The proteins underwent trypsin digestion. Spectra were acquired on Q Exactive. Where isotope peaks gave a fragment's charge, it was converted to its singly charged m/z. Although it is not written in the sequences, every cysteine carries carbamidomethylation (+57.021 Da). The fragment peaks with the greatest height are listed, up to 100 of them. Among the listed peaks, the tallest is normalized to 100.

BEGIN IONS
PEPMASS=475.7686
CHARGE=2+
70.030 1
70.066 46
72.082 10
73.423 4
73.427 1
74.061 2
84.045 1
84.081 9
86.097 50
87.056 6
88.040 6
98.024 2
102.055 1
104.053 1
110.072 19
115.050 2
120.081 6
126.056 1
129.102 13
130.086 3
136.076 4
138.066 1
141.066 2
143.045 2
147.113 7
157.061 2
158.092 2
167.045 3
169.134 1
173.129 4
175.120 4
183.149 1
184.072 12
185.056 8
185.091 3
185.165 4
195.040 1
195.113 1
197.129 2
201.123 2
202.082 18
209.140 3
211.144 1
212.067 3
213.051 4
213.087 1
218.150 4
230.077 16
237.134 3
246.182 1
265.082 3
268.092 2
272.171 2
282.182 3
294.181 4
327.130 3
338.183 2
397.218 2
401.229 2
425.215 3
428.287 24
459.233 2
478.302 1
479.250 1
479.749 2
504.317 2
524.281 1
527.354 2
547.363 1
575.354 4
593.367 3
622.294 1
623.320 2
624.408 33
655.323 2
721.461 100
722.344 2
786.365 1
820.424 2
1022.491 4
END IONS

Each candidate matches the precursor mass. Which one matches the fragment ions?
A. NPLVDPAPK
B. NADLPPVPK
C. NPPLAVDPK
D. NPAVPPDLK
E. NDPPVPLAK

Answer: E

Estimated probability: 99%
Peak labels: 70.07 [imm P], 72.08 [imm V], 84.08 [imm K-NH3], 86.10 [imm L/I], 87.06 [a_1], 88.04 [imm D], 129.10 [y_1-H2O], 130.09 [y_1-NH3], 147.11 [y_1], 169.13 [int. PV-CO], 183.15 [int. PL-CO], 185.09 [int. DP-CO], 195.11 [int. PP], 197.13 [int. PV], 201.12 [y_2-NH3], 202.08 [a_2], 211.14 [int. PL], 212.07 [b_2-H2O], 213.05 [b_2-NH3], 213.09 [int. DP], 218.15 [y_2], 230.08 [b_2], 282.18 [int. PLA], 294.18 [int. PPV], 327.13 [b_3], 428.29 [y_4], 478.30 [int. PVPLA], 504.32 [int. PPVPL], 527.35 [y_5], 575.35 [int. PPVPLA], 624.41 [y_6], 721.46 [y_7]